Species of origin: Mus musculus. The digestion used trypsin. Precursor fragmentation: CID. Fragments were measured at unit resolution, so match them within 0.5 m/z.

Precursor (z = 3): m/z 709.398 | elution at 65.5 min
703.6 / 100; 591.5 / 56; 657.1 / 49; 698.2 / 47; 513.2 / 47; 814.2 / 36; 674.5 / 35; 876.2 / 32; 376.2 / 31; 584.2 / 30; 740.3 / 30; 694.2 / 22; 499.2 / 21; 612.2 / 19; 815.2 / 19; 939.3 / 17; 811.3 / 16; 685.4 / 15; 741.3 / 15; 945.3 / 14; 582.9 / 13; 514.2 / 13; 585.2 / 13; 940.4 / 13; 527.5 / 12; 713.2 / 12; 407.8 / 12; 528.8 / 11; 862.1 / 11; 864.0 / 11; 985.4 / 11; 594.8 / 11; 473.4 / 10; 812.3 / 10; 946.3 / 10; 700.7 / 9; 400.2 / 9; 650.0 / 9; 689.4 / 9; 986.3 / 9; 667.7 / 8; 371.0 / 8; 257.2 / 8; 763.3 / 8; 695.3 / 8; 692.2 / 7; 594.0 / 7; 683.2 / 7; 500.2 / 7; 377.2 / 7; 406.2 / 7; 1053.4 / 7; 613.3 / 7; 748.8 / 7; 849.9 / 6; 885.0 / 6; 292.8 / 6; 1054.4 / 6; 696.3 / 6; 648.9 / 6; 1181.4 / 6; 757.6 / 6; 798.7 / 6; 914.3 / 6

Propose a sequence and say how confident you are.
[+229.1629]-AVVLQAQNQMTEAHK[+229.1629], probability 0.99

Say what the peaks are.
y2^2 257.2, y1 376.2, y1+i 377.2, b2 400.2, y5^2 407.8, y6^2 473.4, b3 499.2, b3+i 500.2, y2 513.2, y2+i 514.2, b8^2 527.5, y3 584.2, y3+i 585.2, b9^2 591.5, y8^2 594.8, b4 612.2, b4+i 613.3, b10^2 657.1, y10^2 694.2, b11-H2O^2 698.2, p-H2O^3 703.6, y4 713.2, b5 740.3, b5+i 741.3, y11-H2O^2 748.8, y11^2 757.6, b6 811.3, b6+i 812.3, y5 or y12^2 814.2, y13^2 864.0, b14^2 876.2, b7 939.3, b7+i 940.4, y6 945.3, y6+i 946.3, b8 1053.4, b9 1181.4

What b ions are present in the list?
b2, b3, b4, b5, b6, b7, b8, b9, b10 and b14.

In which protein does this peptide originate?
Anaphase-promoting complex subunit 5 (Anapc5, Q8BTZ4), residues 533 to 547.